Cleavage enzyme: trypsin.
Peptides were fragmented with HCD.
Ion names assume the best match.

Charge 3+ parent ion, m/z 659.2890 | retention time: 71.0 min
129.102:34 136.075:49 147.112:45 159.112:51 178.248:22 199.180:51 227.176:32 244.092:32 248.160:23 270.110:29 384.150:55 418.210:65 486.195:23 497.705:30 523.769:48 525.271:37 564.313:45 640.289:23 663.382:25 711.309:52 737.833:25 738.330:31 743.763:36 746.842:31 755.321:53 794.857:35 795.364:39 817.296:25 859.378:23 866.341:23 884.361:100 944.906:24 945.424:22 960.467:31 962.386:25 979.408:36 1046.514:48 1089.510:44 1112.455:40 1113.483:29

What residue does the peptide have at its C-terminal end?
Lysine (K).

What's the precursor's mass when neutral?
1974.845 Da, where the mass equals 3 times (m/z − 1.00728).

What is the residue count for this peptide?
17 amino acid residues.

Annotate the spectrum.
- y1 +K, 147.112
- y4 +TNY, 525.271
- y5 +D, 640.289
- y6 +D, 755.321
- y7 +E, 884.361
- y9 +DI, 1112.455
- y12^2 +FSK, 737.833
- y13^2 +N, 794.857
- y14^2 +E, 859.378
- y16^2 +GN, 944.906
- b9, 979.408
- y1-18, 129.102
- y7-18, 866.341
- b9-17, 962.386
- immonium Y, 136.075
- y12^2 isotope, 738.330
- y13^2 isotope, 795.364

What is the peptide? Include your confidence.
SGNENFSKDIEDDTNYK 99%

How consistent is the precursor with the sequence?
A theoretical m/z of 659.2887 puts the error at +0.4 ppm.

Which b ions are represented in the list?
b9.